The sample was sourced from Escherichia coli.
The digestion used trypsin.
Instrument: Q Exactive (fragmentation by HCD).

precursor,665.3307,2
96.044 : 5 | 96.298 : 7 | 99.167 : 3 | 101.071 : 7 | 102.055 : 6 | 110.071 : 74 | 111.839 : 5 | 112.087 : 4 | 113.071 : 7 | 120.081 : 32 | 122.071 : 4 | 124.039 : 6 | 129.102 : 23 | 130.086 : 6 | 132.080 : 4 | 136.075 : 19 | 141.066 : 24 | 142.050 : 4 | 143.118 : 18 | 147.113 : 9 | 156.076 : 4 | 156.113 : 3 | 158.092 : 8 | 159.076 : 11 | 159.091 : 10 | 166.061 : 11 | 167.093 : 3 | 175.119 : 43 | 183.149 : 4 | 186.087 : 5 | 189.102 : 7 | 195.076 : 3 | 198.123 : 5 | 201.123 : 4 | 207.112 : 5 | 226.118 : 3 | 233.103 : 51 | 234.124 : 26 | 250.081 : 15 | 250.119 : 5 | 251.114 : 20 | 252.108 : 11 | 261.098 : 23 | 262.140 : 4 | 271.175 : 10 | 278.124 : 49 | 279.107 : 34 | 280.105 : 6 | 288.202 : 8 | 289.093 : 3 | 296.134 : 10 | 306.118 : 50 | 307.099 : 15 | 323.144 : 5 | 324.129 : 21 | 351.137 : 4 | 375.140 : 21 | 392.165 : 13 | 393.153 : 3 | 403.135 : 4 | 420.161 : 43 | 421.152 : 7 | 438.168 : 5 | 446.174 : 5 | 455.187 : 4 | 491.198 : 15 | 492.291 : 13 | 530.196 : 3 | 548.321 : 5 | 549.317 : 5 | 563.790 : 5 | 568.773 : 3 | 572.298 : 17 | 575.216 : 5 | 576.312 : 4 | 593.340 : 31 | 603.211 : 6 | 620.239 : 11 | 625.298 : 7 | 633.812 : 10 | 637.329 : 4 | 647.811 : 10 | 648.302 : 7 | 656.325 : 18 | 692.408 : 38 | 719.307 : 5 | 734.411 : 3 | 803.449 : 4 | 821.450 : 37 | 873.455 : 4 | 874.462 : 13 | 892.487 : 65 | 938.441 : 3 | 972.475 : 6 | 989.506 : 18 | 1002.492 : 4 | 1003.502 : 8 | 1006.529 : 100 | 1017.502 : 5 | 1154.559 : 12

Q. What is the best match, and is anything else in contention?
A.
#1 [+57.0215]-EHNAEVTGFIR, 0.85

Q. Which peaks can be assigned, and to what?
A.
y9	1006.529
imm H	110.071
y8	892.487
b2-H2O	306.118
b3-H2O	420.161
y1	175.119
y6	692.408
y7	821.450
imm F	120.081
y5	593.340
b2	324.129
y9-NH3	989.506
p-H2O^2+	656.325
y10^2+	572.298
b4-H2O	491.198
y4	492.291
int HN	252.108
b5-H2O	620.239
a1	159.076
y2-NH3	271.175
a2	296.134
y2	288.202
y1-NH3	158.092
imm E	102.055
b3	438.168
int NA	186.087
int HNA	323.144
b6-H2O	719.307
y10-NH3^2+	563.790
y5-NH3	576.312
imm R-NH3	112.087
int VT	201.123

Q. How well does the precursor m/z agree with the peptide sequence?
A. We calculate m/z 665.3309, so the error is -0.4 ppm.

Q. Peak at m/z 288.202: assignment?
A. The ion at m/z 288.202 is y2, corresponding to the last 2 residues (IR), charge 1+.

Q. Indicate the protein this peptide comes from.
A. Elongation factor Ts (tsf, P0A6P3), residues 248 to 258.